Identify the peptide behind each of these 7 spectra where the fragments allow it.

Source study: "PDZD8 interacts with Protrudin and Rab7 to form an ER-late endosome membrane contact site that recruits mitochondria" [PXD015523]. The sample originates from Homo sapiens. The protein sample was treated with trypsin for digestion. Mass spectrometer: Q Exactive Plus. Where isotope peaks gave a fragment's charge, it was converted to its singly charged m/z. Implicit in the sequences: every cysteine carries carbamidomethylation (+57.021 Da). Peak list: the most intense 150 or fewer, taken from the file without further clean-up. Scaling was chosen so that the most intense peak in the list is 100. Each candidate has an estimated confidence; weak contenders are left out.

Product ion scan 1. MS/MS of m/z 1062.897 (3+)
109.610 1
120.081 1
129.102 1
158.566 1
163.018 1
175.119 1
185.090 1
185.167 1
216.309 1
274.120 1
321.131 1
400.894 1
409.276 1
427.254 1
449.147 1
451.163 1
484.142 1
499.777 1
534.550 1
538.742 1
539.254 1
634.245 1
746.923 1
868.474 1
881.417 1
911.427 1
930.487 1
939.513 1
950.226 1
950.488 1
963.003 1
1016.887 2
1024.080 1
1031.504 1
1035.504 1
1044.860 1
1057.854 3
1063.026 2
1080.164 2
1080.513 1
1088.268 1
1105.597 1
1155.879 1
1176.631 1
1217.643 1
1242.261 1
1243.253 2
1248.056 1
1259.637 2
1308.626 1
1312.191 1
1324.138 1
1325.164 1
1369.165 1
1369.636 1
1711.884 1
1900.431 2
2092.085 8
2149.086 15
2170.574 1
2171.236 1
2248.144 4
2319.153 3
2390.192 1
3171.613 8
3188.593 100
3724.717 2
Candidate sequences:
  ALELLEQAAVGPAPDSLQVSAQPAEQELRR - 60%
Explained peaks:
2149.086	y20
2092.085	y19
2248.144	y21
1259.637	y24++
1711.884	y15
868.474	b8
939.513	b9
175.119	y1
427.254	b4
499.777	y8++

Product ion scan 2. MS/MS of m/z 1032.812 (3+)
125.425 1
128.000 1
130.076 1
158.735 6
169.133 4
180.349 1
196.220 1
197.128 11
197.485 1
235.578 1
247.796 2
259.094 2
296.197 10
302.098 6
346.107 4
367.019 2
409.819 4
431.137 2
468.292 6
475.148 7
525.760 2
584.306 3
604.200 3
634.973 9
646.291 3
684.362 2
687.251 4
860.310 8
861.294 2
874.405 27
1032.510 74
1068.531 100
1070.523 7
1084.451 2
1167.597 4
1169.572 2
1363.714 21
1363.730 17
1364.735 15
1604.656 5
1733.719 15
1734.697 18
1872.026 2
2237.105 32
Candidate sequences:
  [+42.0106]-MDGEEQQPPHEANVEPVVPSEASEPVPR - 90%
Cleavages seen: 11 of 27
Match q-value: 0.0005
Species: Homo sapiens
Explained peaks:
1068.531	y10
2237.105	y21
1363.714	y13
1733.719	b15
197.128	int(PV)
296.197	int(PVV)
860.310	b7
1070.523	y20++
475.148	b4
302.098	int(DGE)
468.292	y4
1604.656	b14
169.133	int(PV-CO)
346.107	b3
1167.597	y11
604.200	b5
584.306	y11++
646.291	int(PPHEAN)
259.094	int(EE)
684.362	y6
525.760	y10-H2O++
431.137	int(DGEE)

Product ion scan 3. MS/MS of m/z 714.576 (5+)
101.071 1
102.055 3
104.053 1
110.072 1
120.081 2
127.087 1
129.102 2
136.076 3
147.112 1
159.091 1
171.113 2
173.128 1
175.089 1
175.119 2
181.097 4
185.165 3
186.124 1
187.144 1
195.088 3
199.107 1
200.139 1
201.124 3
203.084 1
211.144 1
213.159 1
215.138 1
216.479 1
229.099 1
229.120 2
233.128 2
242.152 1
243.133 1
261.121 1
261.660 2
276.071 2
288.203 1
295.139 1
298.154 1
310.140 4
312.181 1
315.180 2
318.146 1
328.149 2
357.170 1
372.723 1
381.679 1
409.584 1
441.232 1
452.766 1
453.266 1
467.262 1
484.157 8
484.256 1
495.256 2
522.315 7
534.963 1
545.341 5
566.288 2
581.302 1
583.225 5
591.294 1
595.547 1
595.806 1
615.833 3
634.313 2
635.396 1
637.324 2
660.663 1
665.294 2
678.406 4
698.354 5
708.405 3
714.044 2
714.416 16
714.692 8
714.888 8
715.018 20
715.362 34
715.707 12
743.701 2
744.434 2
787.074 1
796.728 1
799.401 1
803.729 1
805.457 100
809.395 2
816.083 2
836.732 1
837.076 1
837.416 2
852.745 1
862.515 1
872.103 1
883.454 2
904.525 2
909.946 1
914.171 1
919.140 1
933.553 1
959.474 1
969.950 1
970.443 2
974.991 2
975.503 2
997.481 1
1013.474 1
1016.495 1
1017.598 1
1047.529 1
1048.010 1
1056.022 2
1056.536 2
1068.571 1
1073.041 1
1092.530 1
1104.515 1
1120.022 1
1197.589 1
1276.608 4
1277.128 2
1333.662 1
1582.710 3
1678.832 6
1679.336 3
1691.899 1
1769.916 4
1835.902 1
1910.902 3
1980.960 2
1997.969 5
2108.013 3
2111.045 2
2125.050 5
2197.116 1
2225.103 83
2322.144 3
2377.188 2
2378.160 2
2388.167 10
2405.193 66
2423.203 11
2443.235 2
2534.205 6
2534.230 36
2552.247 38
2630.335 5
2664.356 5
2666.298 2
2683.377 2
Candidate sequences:
  WKVTNNMQRPGFATHAASINPTELVPYGLSLR - 90%
Cleavages seen: 14 of 31
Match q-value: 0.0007
Species: Homo sapiens
Explained peaks:
805.457	y7
2225.103	b20
2405.193	b22-H2O
2552.247	b23
2534.230	b23-H2O
2423.203	b22
545.341	y5
1997.969	b18
181.097	int(PT-H2O)
310.140	int(PTE-H2O)
201.124	int(VT)
2322.144	b21
708.405	y6
615.833	y11-NH3++
136.076	Imm-Y
102.055	Imm-E
185.165	int(LV-CO)
171.113	int(GL)
328.149	int(PTE)
175.119	y1
120.081	Imm-F
904.525	y8
1056.022	b19++
2111.045	b19
1980.960	b18-NH3
315.180	b2
2197.116	a20
1691.899	y31++
159.091	Imm-W
298.154	b2-NH3
215.138	int(EL-CO)
173.128	int(VT-CO)
199.107	int(PT)
110.072	Imm-H
318.146	int(PYG)
213.159	int(LV)
288.203	y2
243.133	int(EL)
441.232	int(PTEL)
1017.598	y9
1047.529	b19-NH3++
104.053	Imm-M
101.071	Imm-Q
453.266	y8++ iso1
452.766	y8++

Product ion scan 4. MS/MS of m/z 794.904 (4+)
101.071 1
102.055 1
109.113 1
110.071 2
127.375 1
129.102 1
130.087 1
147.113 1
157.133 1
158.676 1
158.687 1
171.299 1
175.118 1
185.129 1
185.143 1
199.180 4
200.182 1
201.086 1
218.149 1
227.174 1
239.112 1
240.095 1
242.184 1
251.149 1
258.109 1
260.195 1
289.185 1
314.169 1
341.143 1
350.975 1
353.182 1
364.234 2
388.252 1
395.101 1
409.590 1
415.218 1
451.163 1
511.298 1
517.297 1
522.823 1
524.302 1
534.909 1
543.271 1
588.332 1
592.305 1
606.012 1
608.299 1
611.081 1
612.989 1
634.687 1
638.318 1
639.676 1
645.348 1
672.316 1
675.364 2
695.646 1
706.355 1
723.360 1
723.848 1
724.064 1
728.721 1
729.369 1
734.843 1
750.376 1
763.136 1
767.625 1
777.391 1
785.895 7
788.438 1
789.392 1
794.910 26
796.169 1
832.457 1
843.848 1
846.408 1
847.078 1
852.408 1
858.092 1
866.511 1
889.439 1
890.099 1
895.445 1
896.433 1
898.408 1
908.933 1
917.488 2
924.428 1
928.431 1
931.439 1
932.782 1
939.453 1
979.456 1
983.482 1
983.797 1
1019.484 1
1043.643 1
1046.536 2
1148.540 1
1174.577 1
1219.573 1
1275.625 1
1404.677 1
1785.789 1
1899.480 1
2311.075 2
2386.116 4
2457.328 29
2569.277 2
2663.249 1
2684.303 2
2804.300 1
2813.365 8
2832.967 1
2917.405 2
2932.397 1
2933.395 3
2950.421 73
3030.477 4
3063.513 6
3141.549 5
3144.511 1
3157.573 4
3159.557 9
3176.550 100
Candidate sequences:
  LIHEDGIIRPYDRQESEGSDLLENHIK - 90%
Cleavages seen: 10 of 26
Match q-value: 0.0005
Species: Homo sapiens
Explained peaks:
2950.421	y25
2813.365	y24
3063.513	y26
3030.477	b26
199.180	a2
2933.395	y25-NH3
110.071	Imm-H
2569.277	y22
2917.405	b25
2684.303	y23
364.234	b3
2311.075	b20
147.113	y1
227.174	b2
2932.397	y25-H2O
129.102	y1-H2O
889.439	b23+++
895.445	y23+++
260.195	y2
645.348	b11-H2O++
511.298	y4
102.055	Imm-E
866.511	y7
608.299	b5
524.302	b9++
242.184	y2-H2O
101.071	Imm-Q
130.087	y1-NH3
200.182	a2 iso1

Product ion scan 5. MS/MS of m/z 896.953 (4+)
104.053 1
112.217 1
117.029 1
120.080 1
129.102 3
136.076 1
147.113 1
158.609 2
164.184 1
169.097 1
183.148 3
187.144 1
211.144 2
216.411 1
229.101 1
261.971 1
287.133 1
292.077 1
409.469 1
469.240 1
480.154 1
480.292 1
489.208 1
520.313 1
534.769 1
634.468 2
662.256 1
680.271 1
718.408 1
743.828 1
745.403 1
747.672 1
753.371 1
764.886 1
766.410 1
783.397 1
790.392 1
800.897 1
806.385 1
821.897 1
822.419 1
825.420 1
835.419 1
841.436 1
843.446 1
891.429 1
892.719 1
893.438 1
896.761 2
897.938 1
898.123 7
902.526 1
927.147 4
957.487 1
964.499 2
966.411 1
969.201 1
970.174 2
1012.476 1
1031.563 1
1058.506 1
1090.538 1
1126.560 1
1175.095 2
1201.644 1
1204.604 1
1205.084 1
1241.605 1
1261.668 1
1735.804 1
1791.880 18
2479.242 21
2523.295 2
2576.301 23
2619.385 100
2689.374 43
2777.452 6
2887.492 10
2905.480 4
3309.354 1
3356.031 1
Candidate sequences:
  TSMCSIQSAPPEPATLKGTVPDDAVEALADSLGKK - 60%
Explained peaks:
2619.385	y26
2887.492	y29-H2O
2777.452	y28
2905.480	y29
129.102	y1-H2O
662.256	b6-H2O
169.097	int(AP)
1261.668	y25++
764.886	y15++
1031.563	y10
891.429	b17-H2O++
147.113	y1
718.408	y7
902.526	y9
841.436	y25+++
966.411	b9
104.053	Imm-M
480.154	b4
292.077	int(MC)
680.271	b6
287.133	int(QSA)

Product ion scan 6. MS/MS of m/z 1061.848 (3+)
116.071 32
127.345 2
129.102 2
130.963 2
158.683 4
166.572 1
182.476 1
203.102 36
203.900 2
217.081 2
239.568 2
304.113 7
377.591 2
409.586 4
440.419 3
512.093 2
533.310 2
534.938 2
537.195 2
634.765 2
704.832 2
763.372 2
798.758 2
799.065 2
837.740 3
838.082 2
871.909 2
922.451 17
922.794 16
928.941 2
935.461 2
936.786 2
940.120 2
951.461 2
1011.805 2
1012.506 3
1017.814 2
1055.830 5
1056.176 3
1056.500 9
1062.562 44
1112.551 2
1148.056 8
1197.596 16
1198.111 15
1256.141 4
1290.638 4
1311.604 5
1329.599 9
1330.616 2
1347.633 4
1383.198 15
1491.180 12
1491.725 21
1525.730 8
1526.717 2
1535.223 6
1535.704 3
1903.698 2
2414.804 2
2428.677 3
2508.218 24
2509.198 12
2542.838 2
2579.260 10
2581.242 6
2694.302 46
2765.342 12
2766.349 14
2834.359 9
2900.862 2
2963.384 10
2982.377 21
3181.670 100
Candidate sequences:
  APTTVEDRVGDSTPVSEKPVSAAVDANASESP - 90%
Cleavages seen: 11 of 31
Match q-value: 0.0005
Species: Homo sapiens
Explained peaks:
2694.302	b27
203.102	y2
116.071	y1
1197.596	b24++
1383.198	b28++
2766.349	b28 iso1
2765.342	b28
2963.384	b30-H2O
1329.599	b13
2834.359	b29-H2O
1148.056	b23++
1525.730	b15
304.113	int(DST)
1311.604	b13-H2O
1055.830	precursor-H2O+++
1347.633	b27++
1290.638	b26++
935.461	b18++
1112.551	b22++
704.832	b14-H2O++
763.372	b15++

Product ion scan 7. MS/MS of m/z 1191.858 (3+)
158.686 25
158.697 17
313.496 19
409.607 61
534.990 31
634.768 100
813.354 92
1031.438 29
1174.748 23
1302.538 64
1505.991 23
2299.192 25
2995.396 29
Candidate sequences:
  ESSQADAAEAAREDHEDAEDLETKPTVDSEAEK - 60%
Explained peaks:
1031.438	b11